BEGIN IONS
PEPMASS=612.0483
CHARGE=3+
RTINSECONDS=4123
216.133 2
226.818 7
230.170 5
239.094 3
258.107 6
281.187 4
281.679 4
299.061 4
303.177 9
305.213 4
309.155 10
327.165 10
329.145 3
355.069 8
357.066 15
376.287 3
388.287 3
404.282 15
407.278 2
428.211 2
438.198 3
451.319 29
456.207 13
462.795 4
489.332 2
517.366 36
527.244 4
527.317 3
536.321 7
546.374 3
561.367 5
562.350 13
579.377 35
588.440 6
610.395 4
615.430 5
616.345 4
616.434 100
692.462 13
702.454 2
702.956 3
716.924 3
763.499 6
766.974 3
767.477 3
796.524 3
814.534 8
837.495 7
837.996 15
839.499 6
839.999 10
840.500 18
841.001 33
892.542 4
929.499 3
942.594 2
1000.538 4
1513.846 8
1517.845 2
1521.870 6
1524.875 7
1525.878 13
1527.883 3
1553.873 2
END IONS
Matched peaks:
y1 +K(tmtpro) 451.319
y2 +Q 579.377
y3 +I 692.462
y4 +A 763.499
y5 +E 892.542
b1 +(tmtpro)-V 404.282
b2 +L 517.366
b3 +V 616.434
b5 +PT 814.534
b6 +Q 942.594
y2-H2O 561.367
y2-NH3 562.350
y2-NH3++ 281.679
b5-H2O 796.524
a1 376.287
a3 588.440
int QE 258.107
int PTQ-H2O 309.155
int PTQ 327.165
int QEA 329.145
int PTQE 456.207
int PTQEA 527.244
intact tag 305.213
Candidates:
  (tmtpro)-VLVPTQEAIQK(tmtpro), 99%
Chemical formula: C71[13C]14H146N16[15N]4O23
Theoretical neutral mass: 1833.1221 Da
Precursor mass error: +0.5 ppm
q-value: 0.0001

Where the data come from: Protein digestion was performed with trypsin. Data were collected on Orbitrap Fusion Lumos.